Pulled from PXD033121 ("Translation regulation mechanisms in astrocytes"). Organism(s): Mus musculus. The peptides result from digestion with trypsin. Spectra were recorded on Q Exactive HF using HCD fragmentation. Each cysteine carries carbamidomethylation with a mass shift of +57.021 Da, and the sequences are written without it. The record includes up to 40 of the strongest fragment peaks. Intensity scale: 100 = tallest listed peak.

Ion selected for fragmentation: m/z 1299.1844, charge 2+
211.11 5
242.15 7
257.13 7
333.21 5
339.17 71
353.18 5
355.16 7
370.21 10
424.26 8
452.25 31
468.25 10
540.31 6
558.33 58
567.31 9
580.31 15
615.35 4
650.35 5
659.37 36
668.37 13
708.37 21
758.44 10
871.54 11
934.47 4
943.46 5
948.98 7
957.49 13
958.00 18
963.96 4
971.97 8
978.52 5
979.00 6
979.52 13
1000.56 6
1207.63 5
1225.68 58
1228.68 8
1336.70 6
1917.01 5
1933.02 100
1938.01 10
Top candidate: GTAGVQSQVQLQQSGTELARPGASVK
Confidence in the match: 0.55
Neutral mass: 2596.354 Da
Peaks accounted for:
333.21 y3
558.33 y6
540.31 y6-H2O